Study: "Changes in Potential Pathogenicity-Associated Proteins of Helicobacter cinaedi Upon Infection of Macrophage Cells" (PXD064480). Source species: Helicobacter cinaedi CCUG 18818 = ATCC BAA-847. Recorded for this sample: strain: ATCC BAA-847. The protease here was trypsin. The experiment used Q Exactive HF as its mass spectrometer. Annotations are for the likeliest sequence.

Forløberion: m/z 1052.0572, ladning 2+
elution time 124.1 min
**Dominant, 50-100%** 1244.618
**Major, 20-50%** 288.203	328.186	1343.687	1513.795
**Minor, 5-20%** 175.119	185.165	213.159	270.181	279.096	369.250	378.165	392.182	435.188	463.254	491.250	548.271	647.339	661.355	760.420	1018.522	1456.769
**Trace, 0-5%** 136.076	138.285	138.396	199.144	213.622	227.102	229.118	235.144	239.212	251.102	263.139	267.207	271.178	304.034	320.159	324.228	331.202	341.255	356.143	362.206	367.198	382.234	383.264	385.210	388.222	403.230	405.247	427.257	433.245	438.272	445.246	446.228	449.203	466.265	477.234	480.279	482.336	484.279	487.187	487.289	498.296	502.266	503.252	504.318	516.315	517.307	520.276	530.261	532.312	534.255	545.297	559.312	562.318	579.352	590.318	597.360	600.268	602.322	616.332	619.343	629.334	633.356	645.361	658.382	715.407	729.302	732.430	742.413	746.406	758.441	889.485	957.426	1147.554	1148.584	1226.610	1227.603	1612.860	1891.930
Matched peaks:
y1 +R: 175.119
y2 +I: 288.203
y3 +D: 403.230
y4 +L: 516.315
y5 +E: 645.361
y6 +I: 758.441
y7 +M: 889.485
y8 +E: 1018.522
y10 +PE: 1244.618
y11 +V: 1343.687
y12 +L: 1456.769
y13 +G: 1513.795
y14 +V: 1612.860
b2 +VI: 213.159
b3 +D: 328.186
b4 +Y: 491.250
b5 +V: 590.318
b6 +G: 647.339
b7 +L: 760.420
y2-NH3: 271.178
y10-H2O: 1226.610
y10-NH3: 1227.603
b6-H2O: 629.334
b7-H2O: 742.413
a2: 185.165
a4: 463.254
a6: 619.343
a7: 732.430
internal-PE: 227.102
internal-ID: 229.118
internal-YV-CO: 235.144
internal-DY-CO: 251.102
internal-YV: 263.139
internal-VGL: 270.181
internal-DY: 279.096
internal-YVG: 320.159
internal-PEE: 356.143
internal-VGLV: 369.250
internal-DYV: 378.165
internal-IDY: 392.182
internal-YVGL: 433.245
internal-DYVG: 435.188
internal-PEEM: 487.187
internal-PEEMI: 600.268
imm(Y): 136.076
Interpretation: VIDYVGLVPEEMIELDIR - very strong
Molecular formula: C95H155N21O30S
Backbone bonds with an ion: 15 of 17
Organism: Helicobacter cinaedi